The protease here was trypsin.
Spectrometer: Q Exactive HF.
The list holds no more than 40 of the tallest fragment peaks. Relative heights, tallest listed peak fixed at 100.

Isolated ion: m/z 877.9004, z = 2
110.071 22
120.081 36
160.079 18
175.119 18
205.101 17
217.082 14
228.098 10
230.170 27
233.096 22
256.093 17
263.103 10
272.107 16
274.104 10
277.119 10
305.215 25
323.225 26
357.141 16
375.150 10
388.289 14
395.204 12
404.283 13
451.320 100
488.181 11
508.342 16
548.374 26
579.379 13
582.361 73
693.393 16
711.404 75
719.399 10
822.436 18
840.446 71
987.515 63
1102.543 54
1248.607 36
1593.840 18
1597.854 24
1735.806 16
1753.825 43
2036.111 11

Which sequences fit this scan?
MTGSEFDFEEMK[TMTpro], 99%

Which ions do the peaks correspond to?
120.081: imm F | 205.101: a2 | 217.082: internal SE | 233.096: b2 | 256.093: internal GSE-H2O | 263.103: internal FD | 272.107: b3-H2O | 274.104: internal GSE | 277.119: internal EF | 305.215: cleaved tag | 375.150: internal TGSE | 451.320: y1 | 488.181: b5-H2O | 582.361: y2 | 693.393: y3-H2O | 711.404: y3 | 822.436: y4-H2O | 840.446: y4 | 987.515: y5 | 1102.543: y6

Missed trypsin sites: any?
No.

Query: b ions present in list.
b2.

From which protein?
Rab GDP dissociation inhibitor beta (Gdi2, P50399), residues 424 to 435.

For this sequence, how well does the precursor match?
Expected m/z 877.9005; deviation -0.1 ppm.